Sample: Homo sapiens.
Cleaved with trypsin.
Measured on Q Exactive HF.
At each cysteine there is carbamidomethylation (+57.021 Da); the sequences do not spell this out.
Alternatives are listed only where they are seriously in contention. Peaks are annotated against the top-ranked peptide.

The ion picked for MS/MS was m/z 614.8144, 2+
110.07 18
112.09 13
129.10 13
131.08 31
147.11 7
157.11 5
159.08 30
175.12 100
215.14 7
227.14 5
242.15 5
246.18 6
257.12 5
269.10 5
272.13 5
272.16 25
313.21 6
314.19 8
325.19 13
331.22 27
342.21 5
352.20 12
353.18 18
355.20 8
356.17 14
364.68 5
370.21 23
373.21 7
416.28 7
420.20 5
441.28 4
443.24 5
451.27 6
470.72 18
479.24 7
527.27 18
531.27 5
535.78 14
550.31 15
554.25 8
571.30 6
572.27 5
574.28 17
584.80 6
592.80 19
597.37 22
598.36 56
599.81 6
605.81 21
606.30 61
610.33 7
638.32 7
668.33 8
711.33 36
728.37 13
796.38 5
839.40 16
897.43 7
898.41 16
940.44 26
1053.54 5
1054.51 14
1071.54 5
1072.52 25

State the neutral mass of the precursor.
Taking the proton mass 1.00728 off the m/z and then multiplying by 2 gives 1227.614 Da.

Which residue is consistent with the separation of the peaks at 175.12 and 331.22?
Delta = 156.10; match: arginine (R) (residue mass 156.10).

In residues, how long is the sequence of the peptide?
Length: 10 residues.

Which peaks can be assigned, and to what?
| m/z | ion |
|---|---|
| 175.12 | y1 |
| 331.22 | y2 |
| 728.37 | y5 |
| 364.68 | y5^2 |
| 479.24 | y7^2 |
| 535.78 | y8^2 |
| 571.30 | y9^2 |
| 159.08 | b2 |
| 272.16 | b3 |
| 373.21 | b4 |
| 638.32 | b6 |
| 898.41 | b8 |
| 1054.51 | b9 |
| 157.11 | y1-H2O |
| 313.21 | y2-H2O |
| 314.19 | y2-NH3 |
| 443.24 | y3-NH3 |
| 574.28 | y4-NH3 |
| 711.33 | y5-NH3 |
| 356.17 | y5-NH3^2 |
| 839.40 | y6-NH3 |
| 420.20 | y6-NH3^2 |
| 940.44 | y7-NH3 |
| 470.72 | y7-NH3^2 |
| 1053.54 | y8-NH3 |
| 527.27 | y8-NH3^2 |
| 355.20 | b4-H2O |
| 131.08 | a2 |
| 610.33 | a6 |
| 605.81 | precursor-H2O^2 |
| 606.30 | precursor-NH3^2 |
| 215.14 | internal LT |
| 554.25 | internal HMER |
| 110.07 | immonium H |
| 112.09 | immonium R-NH3 |

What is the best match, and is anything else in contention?
SALTQHMERR
Est. probability: 99%
Other candidates: none found

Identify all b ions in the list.
b2, b3, b4, b6, b8 and b9.

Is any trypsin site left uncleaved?
1 (after R9).

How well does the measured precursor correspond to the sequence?
The computed m/z is 614.8144; the error is therefore 0.0 ppm.